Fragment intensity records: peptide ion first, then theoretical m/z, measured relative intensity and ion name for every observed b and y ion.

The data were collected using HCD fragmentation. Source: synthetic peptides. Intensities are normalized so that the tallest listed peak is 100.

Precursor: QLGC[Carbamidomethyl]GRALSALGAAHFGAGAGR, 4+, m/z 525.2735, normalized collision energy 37
175.1190; 12 <y1>
232.1404; 4 <y2>
242.1499; 11 <b2>
299.1714; 6 <b3>
303.1775; 3 <y3>
360.1990; 12 <y4>
386.6961; 45 <y8++>
422.2146; 8 <y9++>
431.2361; 10 <y5>
457.7332; 7 <y10++>
472.2426; 4 <b9++>
486.2439; 34 <y11++>
488.2576; 100 <y6>
507.7611; 3 <b10++>
542.7859; 16 <y12++>
547.2974; 9 <y18+++>
578.3045; 8 <y13++>
600.6409; 3 <y19+++>
619.6481; 19 <y20+++>
621.8206; 11 <y14++>
635.3260; 99 <y7>
657.3428; 5 <y21+++>
772.3849; 27 <y8>
843.4220; 10 <y9>
914.4591; 5 <y10>
943.4778; 6 <b9>
971.4806; 12 <y11>
1014.5150; 5 <b10>

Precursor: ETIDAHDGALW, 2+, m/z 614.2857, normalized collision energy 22
205.0972; 100 <y1>
231.0975; 10 <b2>
318.1812; 22 <y2>
344.1816; 1 <b3>
442.6985; 1 <y8++>
455.6987; 2 <b9++>
459.2086; 2 <b4>
499.2405; 5 <y9++>
512.2407; 7 <b10++>
549.7643; 3 <y10++>
561.2667; 1 <y5>
667.3046; 2 <b6>
698.3256; 4 <y6>
769.3628; 6 <y7>
782.3315; 2 <b7>
839.3530; 2 <b8>
884.3897; 21 <y8>
910.3901; 21 <b9>
997.4738; 17 <y9>
1023.4742; 74 <b10>
1098.5215; 1 <y10>

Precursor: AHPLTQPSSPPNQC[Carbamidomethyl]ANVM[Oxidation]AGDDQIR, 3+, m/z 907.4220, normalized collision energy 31
175.1190; 19 <y1>
209.1033; 72 <b2>
288.2030; 8 <y2>
306.1561; 6 <b3>
324.6768; 1 <b6++>
373.2032; 1 <b7++>
416.2616; 33 <y3>
419.2401; 18 <b4>
461.2084; 6 <y8++>
508.7616; 2 <b10++>
510.7426; 5 <y9++>
520.2878; 15 <b5>
531.2885; 34 <y4>
567.7640; 1 <y10++>
614.3094; 4 <b12++>
646.3155; 11 <y5>
648.3464; 74 <b6>
678.3387; 9 <b13++>
703.3369; 56 <y6>
745.3992; 3 <b7>
758.3541; 6 <b14++>
774.3741; 67 <y7>
793.8726; 4 <b15++>
832.4312; 11 <b8>
850.8941; 3 <b16++>
852.8751; 7 <y15++>
900.4283; 5 <b17++>
901.4014; 100 <y16++>
919.4632; 51 <b9>
921.4095; 69 <y8>
1016.5160; 3 <b10>
1020.4778; 20 <y9>
1036.9598; 4 <y19++>
1037.9753; 2 <b20++>
1134.5208; 25 <y10>
1205.5579; 18 <y11>
1227.6117; 8 <b12>
1355.6703; 8 <b13>
1365.5885; 14 <y12>
1493.6471; 3 <y13>
1586.7380; 3 <b15>
1607.6901; 2 <y14>
1704.7428; 3 <y15>

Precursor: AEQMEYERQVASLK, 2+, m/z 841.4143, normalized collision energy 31
147.1128; 100 <y1>
201.0870; 36 <b2>
260.1969; 66 <y2>
329.1456; 86 <b3>
347.2289; 96 <y3>
418.2660; 70 <y4>
460.1860; 9 <b4>
583.2507; 45 <b9++>
589.2286; 15 <b5>
632.7850; 25 <b10++>
668.3035; 9 <b11++>
677.3452; 26 <y11++>
711.8195; 10 <b12++>
741.3745; 78 <y12++>
801.4941; 31 <y7>
805.8958; 35 <y13++>
930.5367; 21 <y8>
1037.4357; 13 <b8>
1093.6000; 52 <y9>
1165.4943; 36 <b9>
1222.6426; 60 <y10>
1264.5626; 37 <b10>
1335.5997; 62 <b11>
1353.6831; 33 <y11>
1422.6318; 46 <b12>
1535.7158; 29 <b13>

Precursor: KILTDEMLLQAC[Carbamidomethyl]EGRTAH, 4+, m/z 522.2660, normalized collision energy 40
156.0768; 100 <y1>
227.1139; 6 <y2>
242.1863; 2 <b2>
271.1457; 5 <y5++>
328.1616; 5 <y3>
335.6670; 3 <y6++>
355.2704; 6 <b3>
415.6823; 17 <y7++>
451.2009; 22 <y8++>
456.3181; 2 <b4>
515.2302; 13 <y9++>
541.2841; 27 <y5>
571.3450; 12 <b5>
571.7722; 12 <y10++>
628.3142; 1 <y11++>
670.3267; 24 <y6>
700.3876; 31 <b6>
830.3574; 32 <y7>
831.4280; 25 <b7>
901.3945; 39 <y8>
944.5121; 9 <b8>
1029.4530; 6 <y9>

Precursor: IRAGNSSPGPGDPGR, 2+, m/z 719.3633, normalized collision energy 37
175.1190; 12 <y1>
232.1404; 1 <y2>
270.1924; 1 <b2>
329.1932; 100 <y3>
341.2296; 1 <b3>
512.2939; 1 <b5>
598.2944; 1 <y6>
599.3260; 1 <b6>
655.3158; 1 <y7>
686.3580; 3 <b7>
752.3686; 4 <y8>
839.4006; 1 <y9>
840.4323; 2 <b9>
926.4326; 1 <y10>
994.5065; 1 <b11>
1097.4971; 1 <y12>
1109.5334; 70 <b12>
1168.5342; 2 <y13>
1263.6077; 1 <b14>

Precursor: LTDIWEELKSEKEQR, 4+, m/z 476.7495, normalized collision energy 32
175.1190; 6 <y1>
215.1390; 13 <b2>
280.6612; 2 <y4++>
302.1664; 1 <y7+++>
303.1775; 10 <y2>
330.1660; 8 <b3>
339.8611; 1 <y8+++>
345.1825; 1 <y5++>
388.6985; 5 <y6++>
432.2201; 6 <y3>
452.7460; 9 <y7++>
487.9159; 8 <y11+++>
509.2880; 13 <y8++>
525.6106; 5 <y12+++>
560.3151; 7 <y4>
563.9529; 4 <y13+++>
564.8004; 12 <b9++>
573.8093; 20 <y9++>
577.2930; 1 <b14+++>
597.6355; 4 <y14+++>
629.3293; 18 <b5>
638.3306; 53 <y10++>
689.3577; 7 <y5>
731.3702; 100 <y11++>
758.3719; 2 <b6>
776.3897; 28 <y6>
787.9123; 17 <y12++>
845.4258; 8 <y13++>
904.4847; 10 <y7>
1017.5687; 4 <y8>
1128.5935; 1 <b9>
1146.6113; 3 <y9>
1275.6539; 2 <y10>

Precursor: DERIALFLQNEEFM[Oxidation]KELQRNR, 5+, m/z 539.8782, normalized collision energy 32
175.1190; 9 <y1>
201.0926; 2 <b3++>
223.1351; 1 <y3++>
245.0768; 2 <b2>
257.6346; 1 <b4++>
287.1644; 1 <y4++>
289.1619; 2 <y2>
293.1532; 7 <b5++>
343.7065; 14 <y5++>
349.6952; 6 <b6++>
364.1977; 1 <y8+++>
401.1779; 18 <b3>
408.2278; 11 <y6++>
413.2205; 6 <y9+++>
423.2294; 6 <b7++>
456.2347; 3 <y10+++>
472.2752; 12 <y7++>
479.7715; 2 <b8++>
499.2489; 9 <y11+++>
514.2620; 20 <b4>
537.2632; 27 <y12+++>
545.7929; 10 <y8++>
579.9494; 23 <y13+++>
585.2991; 93 <b5>
617.6441; 25 <y14+++>
619.3271; 21 <y9++>
666.6669; 7 <y15+++>
683.8484; 24 <y10++>
698.3832; 100 <b6>
748.3698; 18 <y11++>
805.3912; 40 <y12++>
845.4516; 54 <b7>
869.4205; 17 <y13++>
925.9625; 4 <y14++>
958.5356; 5 <b8>

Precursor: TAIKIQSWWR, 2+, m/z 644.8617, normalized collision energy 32
173.0921; 32 <b2>
175.1190; 10 <y1>
286.1761; 11 <b3>
361.1983; 6 <y2>
414.2711; 5 <b4>
502.2773; 47 <y7++>
527.3552; 14 <b5>
547.2776; 6 <y3>
558.8193; 27 <y8++>
594.3378; 8 <y9++>
634.3096; 25 <y4>
655.4138; 4 <b6>
742.4457; 1 <b7>
762.3682; 70 <y5>
875.4523; 100 <y6>
928.5251; 1 <b8>
1003.5472; 57 <y7>
1116.6312; 14 <y8>
1187.6683; 1 <y9>

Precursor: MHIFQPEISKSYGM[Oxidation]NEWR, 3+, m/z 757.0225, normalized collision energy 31
175.1190; 8 <y1>
269.1067; 100 <b2>
361.1983; 14 <y2>
382.1907; 41 <b3>
490.2408; 1 <y3>
529.2592; 5 <b4>
593.7691; 5 <y9++>
604.2838; 2 <y4>
637.2852; 4 <y10++>
657.3177; 16 <b5>
693.8271; 2 <y11++>
806.8749; 31 <y13++>
808.3406; 10 <y6>
870.9041; 2 <y14++>
883.4131; 7 <b7>
944.4384; 17 <y15++>
971.4040; 9 <y7>
1000.9803; 14 <y16++>
1058.4360; 18 <y8>
1186.5310; 3 <y9>
1273.5630; 10 <y10>
1612.7424; 3 <y13>

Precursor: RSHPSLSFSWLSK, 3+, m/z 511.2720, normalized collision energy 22
147.1128; 5 <y1>
191.1033; 2 <b3++>
234.1448; 8 <y2>
283.1457; 32 <b5++>
339.6877; 10 <b6++>
347.2289; 3 <y3>
381.1993; 71 <b3>
383.2037; 17 <b7++>
456.7379; 3 <b8++>
484.2660; 4 <y8++>
500.2540; 4 <b9++>
533.3082; 3 <y4>
565.2841; 3 <b5>
576.3084; 100 <y10++>
593.2936; 9 <b10++>
620.3402; 12 <y5>
649.8356; 9 <b11++>
678.3682; 2 <b6>
693.3517; 4 <b12++>
765.4002; 2 <b7>
767.4086; 10 <y6>
854.4407; 30 <y7>
967.5247; 17 <y8>
1054.5568; 3 <y9>

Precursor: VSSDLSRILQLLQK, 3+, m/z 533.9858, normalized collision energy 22
147.1128; 1 <y1>
187.1077; 23 <b2>
251.1734; 1 <y4++>
274.1397; 1 <b3>
275.1714; 1 <y2>
315.2027; 1 <y5++>
371.7447; 1 <y6++>
373.1956; 1 <b7++>
388.2554; 1 <y3>
389.1667; 1 <b4>
429.7376; 1 <b8++>
486.2797; 1 <b9++>
502.2508; 1 <b5>
506.3373; 1 <y8++>
549.8533; 6 <y9++>
606.3953; 7 <y10++>
629.3981; 3 <y5>
663.3930; 1 <b12++>
663.9088; 9 <y11++>
707.4248; 100 <y12++>
727.4223; 1 <b13++>
745.3839; 1 <b7>
750.9409; 82 <y13++>
855.5662; 1 <y7>
858.4680; 1 <b8>
971.5520; 1 <b9>
1099.6106; 1 <b10>